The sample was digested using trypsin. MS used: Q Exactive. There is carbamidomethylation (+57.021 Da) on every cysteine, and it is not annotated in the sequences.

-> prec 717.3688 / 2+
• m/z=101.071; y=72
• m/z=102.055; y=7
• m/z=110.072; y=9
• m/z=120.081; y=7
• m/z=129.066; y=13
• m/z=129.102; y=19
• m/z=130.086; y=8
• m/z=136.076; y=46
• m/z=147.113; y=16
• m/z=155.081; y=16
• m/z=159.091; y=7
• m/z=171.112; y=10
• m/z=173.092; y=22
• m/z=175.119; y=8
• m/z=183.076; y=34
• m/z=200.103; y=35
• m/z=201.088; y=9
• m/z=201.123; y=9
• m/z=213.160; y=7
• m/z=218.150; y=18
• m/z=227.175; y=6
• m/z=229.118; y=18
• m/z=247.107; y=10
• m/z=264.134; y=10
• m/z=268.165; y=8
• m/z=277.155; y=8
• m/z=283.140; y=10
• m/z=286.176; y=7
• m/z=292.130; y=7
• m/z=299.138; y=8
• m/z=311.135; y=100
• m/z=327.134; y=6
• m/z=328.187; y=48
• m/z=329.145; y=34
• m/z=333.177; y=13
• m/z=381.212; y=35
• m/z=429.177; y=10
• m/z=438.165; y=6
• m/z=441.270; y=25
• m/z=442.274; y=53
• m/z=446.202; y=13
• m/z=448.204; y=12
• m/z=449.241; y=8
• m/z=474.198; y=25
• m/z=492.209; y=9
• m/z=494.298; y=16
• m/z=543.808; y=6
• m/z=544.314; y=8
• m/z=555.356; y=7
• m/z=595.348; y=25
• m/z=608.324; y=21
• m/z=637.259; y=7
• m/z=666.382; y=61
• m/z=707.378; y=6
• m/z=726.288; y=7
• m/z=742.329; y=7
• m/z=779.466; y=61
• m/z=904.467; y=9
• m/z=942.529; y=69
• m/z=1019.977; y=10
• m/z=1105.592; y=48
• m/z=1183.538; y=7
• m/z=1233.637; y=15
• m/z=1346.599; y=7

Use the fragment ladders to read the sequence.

Since the precursor at m/z 717.3688 has charge 2+, its neutral mass is 1432.723 Da.

y series from the C-terminal end, starting value H2O + H+ (19.018):
y1 147.113: +128.095 = K
y2 218.150: +71.037 = A
y3 381.212: +163.062 = Y
y4 494.298: +113.086 = L/I
y5 595.348: +101.050 = T
y6 666.382: +71.034 = A
y7 779.466: +113.084 = L/I
y8 942.529: +163.063 = Y
y9 1105.592: +163.063 = Y
MH+ - last y ion: 328.14 = a stretch that the mass alone does not identify

Starting from a proton (1.007), the b series reads from the N-terminus:
b2 201.088: +200.081 = possibly A + E (order not shown)
b3 329.145: +128.057 = Q
b4 492.209: +163.064 = Y

Combined: <200.081>QYYLATLYAK. These steps give only the mass of each gap. Any L could be I.

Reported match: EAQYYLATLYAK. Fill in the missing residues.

200.081: EA, 200.080 by calculation
The peptide's calculated mass is 1432.724 Da.

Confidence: 0.99
Peak assignments: 101.071 = imm(Q), 102.055 = a1, 129.102 = y1-H2O, 130.086 = y1-NH3, 136.076 = imm(Y), 147.113 = y1, 173.092 = a2, 183.076 = b2-H2O, 200.103 = int. AQ, 201.088 = b2, 201.123 = y2-NH3, 218.150 = y2, 264.134 = int. QY-CO, 268.165 = int. LAT-H2O, 277.155 = int. YL, 286.176 = int. LAT, 292.130 = int. QY, 299.138 = int. YY-CO, 311.135 = b3-H2O, 327.134 = int. YY, 329.145 = b3, 381.212 = y3, 449.241 = int. YLAT, 474.198 = b4-H2O, 492.209 = b4, 494.298 = y4, 595.348 = y5, 608.324 = y10-H2O(2+), 637.259 = b5-H2O, 666.382 = y6, 779.466 = y7, 942.529 = y8, 1105.592 = y9